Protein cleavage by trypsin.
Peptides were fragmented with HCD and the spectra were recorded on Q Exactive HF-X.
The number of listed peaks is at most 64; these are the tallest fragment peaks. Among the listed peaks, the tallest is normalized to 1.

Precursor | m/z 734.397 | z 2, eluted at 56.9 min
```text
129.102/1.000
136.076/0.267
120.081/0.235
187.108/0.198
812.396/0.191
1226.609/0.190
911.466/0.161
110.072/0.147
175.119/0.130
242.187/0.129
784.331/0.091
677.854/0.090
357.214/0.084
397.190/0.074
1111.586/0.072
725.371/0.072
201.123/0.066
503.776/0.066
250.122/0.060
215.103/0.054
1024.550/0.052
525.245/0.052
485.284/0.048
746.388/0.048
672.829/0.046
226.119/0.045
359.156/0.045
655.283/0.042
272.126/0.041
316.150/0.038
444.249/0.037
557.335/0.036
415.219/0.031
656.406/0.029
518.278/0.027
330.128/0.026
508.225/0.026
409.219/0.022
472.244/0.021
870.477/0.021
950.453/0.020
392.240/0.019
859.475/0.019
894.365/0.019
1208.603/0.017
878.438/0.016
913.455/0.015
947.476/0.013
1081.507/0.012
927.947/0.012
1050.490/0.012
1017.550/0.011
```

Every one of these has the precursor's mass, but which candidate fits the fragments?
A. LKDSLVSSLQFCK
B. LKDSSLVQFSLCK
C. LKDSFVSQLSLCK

Best fit: A

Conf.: very high
Peaks accounted for: 120.081: immonium F, 129.102: y1-H2O, 242.187: b2, 250.122: y2, 316.150: DSL internal, 357.214: b3, 397.190: y3, 415.219: DSLV internal, 444.249: b4, 503.776: y9-H2O(2+), 508.225: y4-NH3, 525.245: y4, 557.335: b5, 656.406: b6, 677.854: y12(2+), 725.371: y6, 812.396: y7, 911.466: y8, 1024.550: y9, 1111.586: y10, 1208.603: y11-H2O, 1226.609: y11